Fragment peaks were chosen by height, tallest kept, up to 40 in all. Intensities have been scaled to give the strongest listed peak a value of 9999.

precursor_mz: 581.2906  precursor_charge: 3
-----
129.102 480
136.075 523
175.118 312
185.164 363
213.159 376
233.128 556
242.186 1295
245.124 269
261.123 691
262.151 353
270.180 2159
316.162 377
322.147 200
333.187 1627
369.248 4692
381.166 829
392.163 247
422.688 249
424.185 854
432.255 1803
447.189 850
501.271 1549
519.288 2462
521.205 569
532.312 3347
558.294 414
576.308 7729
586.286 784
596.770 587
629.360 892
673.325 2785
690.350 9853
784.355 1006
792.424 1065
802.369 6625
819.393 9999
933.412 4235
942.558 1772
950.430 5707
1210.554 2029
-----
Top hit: [Carbamidomethyl]-VLVYPYMENGSVASR, favoured, 75%
Measured neutral mass: 1740.850 Da
Fragment assignments:
129.102,a1
136.075,Y immonium
175.118,y1
185.164,int LV-CO
213.159,int LV
233.128,int YP-CO
242.186,a2
245.124,y2-NH3
261.123,int YP
262.151,y2
270.180,b2
316.162,y3-NH3
333.187,y3
369.248,b3
392.163,int PYM
424.185,int YPY
432.255,y4
501.271,y5-H2O
519.288,y5
521.205,int PYME
532.312,b4
558.294,y6-H2O
576.308,y6
596.770,y11-H2O²⁺
629.360,b5
673.325,y7-NH3
690.350,y7
792.424,b6
802.369,y8-NH3
819.393,y8
933.412,y9-NH3
950.430,y9
1210.554,y11

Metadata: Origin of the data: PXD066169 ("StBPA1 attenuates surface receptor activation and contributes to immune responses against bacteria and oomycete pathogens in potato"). The sample material stems from Solanum tuberosum. Protease for the digest: trypsin. The mass spectrometer was Q Exactive.